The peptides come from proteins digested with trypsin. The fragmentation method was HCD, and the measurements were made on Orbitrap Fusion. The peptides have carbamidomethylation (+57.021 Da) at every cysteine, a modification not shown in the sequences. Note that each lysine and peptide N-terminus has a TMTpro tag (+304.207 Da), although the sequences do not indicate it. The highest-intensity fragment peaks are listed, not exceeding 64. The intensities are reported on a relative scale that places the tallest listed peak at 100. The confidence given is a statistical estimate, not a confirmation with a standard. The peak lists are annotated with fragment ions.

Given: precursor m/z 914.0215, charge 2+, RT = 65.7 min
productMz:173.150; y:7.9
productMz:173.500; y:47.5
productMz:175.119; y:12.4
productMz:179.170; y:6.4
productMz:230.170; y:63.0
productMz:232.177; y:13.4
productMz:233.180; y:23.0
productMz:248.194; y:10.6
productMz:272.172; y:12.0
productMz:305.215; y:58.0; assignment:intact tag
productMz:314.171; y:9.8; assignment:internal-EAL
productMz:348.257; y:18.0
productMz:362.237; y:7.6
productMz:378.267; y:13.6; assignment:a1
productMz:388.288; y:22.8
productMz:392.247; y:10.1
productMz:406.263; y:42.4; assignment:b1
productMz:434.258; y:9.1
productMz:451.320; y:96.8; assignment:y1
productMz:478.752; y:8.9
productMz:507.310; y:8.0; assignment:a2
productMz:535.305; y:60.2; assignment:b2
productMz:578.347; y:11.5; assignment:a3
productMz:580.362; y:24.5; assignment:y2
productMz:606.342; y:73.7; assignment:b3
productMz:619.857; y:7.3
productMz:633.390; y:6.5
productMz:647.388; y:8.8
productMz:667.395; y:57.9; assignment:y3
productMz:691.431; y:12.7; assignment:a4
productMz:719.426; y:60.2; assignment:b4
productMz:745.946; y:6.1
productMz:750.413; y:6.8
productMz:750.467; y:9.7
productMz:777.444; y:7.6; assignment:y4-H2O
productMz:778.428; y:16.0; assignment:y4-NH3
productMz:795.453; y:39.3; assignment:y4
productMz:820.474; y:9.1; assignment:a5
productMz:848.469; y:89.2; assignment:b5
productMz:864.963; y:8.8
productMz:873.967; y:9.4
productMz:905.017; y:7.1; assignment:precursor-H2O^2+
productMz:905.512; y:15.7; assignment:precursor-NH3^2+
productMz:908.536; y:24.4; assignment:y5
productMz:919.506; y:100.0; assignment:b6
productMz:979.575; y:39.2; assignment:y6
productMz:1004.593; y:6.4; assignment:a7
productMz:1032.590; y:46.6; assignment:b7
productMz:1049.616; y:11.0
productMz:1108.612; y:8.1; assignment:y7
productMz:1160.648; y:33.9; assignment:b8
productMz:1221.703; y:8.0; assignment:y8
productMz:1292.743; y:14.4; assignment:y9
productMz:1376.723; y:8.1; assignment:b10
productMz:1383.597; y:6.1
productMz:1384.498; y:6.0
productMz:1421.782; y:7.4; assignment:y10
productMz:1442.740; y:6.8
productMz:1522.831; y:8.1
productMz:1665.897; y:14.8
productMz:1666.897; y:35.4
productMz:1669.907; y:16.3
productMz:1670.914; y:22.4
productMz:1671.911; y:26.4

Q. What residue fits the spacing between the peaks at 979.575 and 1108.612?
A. A residue mass of 129.043, that of glutamate (E), matches the observed gap of 129.037.

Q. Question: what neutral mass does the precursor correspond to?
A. 1826.028 Da, found by subtracting 1.00728 from the m/z and multiplying the difference by 2.

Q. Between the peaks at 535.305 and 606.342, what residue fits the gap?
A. A gap of 71.037 fits alanine (A), residue mass 71.037.

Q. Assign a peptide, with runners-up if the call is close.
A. TEALEALQSEK
Estimated probability: 0.99

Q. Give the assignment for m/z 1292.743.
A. The ion y9 accounts for m/z 1292.743: the last 9 residues (ALEALQSEK), charge 1+.

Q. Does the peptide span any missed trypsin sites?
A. None were missed.

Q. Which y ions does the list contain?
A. y1, y2, y3, y4, y5, y6, y7, y8, y9 and y10.

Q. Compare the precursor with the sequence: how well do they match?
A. Calculated m/z 914.0214 implies an error of +0.1 ppm.